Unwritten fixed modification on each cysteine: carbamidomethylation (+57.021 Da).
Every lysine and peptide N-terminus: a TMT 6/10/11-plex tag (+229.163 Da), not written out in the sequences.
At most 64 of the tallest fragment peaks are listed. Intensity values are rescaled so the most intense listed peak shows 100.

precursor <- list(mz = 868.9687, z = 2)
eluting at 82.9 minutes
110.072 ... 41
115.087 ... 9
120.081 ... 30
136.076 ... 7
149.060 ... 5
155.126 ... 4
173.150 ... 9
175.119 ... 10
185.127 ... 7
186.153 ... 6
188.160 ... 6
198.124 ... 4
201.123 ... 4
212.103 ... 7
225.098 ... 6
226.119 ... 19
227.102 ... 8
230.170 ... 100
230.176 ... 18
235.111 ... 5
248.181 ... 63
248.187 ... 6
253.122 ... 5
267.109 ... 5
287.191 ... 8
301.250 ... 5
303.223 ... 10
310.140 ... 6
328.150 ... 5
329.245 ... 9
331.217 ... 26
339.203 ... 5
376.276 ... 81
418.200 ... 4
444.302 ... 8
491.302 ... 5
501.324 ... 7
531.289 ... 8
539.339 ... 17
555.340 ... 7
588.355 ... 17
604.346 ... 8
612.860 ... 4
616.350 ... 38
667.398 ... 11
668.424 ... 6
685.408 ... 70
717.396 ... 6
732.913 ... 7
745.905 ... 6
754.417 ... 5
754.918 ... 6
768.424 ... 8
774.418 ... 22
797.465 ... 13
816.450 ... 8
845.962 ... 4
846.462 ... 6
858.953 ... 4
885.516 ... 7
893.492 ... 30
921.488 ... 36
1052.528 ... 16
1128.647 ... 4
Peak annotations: 376.28 (y1+ +K), 491.30 (y2+ +D), 588.36 (y3+ +P), 685.41 (y4+ +P), 816.45 (y5+ +M), 331.22 (b1+ +T), 444.30 (b2+ +L), 501.32 (b3+ +G), 616.35 (b4+ +D), 717.40 (b5+ +T), 774.42 (b6+ +G), 921.49 (b7+ +F), 1052.53 (b8+ +M), 667.40 (y4-H2O+), 303.22 (a1+), 893.49 (a7+), 310.14 (int. PPD), 120.08 (immonium F), 230.17 (intact tag)
Match: TLGDTGFMPPDK, 99%
Mods: only the fixed ones | Elemental formula: C72[13C]8H127N15[15N]2O23S | Theoretical neutral mass: 1735.9221 Da | Precursor mass error: +0.5 ppm | Intensity explained: 56% | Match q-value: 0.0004

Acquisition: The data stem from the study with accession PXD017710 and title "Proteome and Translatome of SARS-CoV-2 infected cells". The sample comes from Homo sapiens. Sample details: run type: fraction series; material: cells; fraction: 4. Protease used: trypsin. MS2 spectra: HCD, acquired on Q Exactive HF.